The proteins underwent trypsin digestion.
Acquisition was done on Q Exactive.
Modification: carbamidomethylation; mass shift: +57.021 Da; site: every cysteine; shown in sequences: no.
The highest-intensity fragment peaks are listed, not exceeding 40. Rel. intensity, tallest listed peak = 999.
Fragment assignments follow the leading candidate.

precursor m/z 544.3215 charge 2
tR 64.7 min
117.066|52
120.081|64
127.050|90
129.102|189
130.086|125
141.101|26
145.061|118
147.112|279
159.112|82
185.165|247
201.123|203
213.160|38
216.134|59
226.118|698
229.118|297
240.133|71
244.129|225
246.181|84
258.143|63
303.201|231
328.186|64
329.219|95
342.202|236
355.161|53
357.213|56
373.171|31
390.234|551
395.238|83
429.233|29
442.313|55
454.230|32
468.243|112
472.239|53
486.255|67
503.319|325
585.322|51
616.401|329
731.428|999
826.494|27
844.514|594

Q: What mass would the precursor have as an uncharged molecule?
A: The calculation (m/z − 1.00728) × 2 returns 1086.628 Da.

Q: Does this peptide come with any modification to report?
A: No modifications to list.

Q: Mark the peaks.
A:
147.112 → y1
246.181 → y2
303.201 → y3
390.234 → y4
503.319 → y5
616.401 → y6
731.428 → y7
844.514 → y8
145.061 → b2
244.129 → b3
357.213 → b4
472.239 → b5
585.322 → b6
129.102 → y1-H2O
130.086 → y1-NH3
826.494 → y8-H2O
127.050 → b2-H2O
226.118 → b3-H2O
454.230 → b5-H2O
117.066 → a2
216.134 → a3
329.219 → a4
185.165 → internal-VI-CO
201.123 → internal-LS
213.160 → internal-VI
229.118 → internal-ID
240.133 → internal-LSG-H2O
258.143 → internal-LSG
328.186 → internal-VID
342.202 → internal-IDI
429.233 → internal-DILS

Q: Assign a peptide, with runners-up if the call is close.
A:
1. GSVIDILSGVK 99%

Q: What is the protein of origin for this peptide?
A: Uncharacterized protein (HMPREF9195_01373, A0AA87NQR1, Treponema medium), residues 106 to 116.

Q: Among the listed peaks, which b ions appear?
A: b2, b3, b4, b5 and b6.